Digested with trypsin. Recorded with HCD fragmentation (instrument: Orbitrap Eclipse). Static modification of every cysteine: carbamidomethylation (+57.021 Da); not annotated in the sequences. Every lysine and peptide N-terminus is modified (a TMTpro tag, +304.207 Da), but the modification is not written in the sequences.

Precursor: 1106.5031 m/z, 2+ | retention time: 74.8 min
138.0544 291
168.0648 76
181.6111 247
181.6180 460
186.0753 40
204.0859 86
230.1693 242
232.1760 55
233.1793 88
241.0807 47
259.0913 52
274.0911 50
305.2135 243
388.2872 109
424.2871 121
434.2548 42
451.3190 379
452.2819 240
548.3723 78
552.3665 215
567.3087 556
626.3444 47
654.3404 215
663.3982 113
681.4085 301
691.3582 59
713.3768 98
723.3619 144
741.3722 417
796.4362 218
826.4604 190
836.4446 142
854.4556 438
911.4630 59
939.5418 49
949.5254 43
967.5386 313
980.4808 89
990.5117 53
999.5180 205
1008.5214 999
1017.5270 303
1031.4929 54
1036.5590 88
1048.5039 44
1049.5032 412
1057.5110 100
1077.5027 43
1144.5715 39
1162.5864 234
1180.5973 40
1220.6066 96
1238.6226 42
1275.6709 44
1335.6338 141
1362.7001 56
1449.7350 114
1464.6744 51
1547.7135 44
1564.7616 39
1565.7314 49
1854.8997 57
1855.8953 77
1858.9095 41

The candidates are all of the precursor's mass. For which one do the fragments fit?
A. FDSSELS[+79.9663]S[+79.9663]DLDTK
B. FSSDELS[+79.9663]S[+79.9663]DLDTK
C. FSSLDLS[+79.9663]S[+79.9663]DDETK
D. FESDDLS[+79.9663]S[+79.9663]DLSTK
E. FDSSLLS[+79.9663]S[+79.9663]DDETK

Answer: E

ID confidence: 0.99
Peak assignments:
y1 451.3190
y2 552.3665
y3 681.4085
y4 796.4362
y5 911.4630
b1 452.2819
b2 567.3087
b3 654.3404
b4 741.3722
b5 854.4556
b6 967.5386
y3-18 663.3982
y6-98 980.4808
y11-98 1547.7135
b4-18 723.3619
b5-18 836.4446
b6-18 949.5254
b7-98 1036.5590
a1 424.2871
a3 626.3444
a4 713.3768
a5 826.4604
a6 939.5418
precursor-98^2 1057.5110
tag ion 305.2135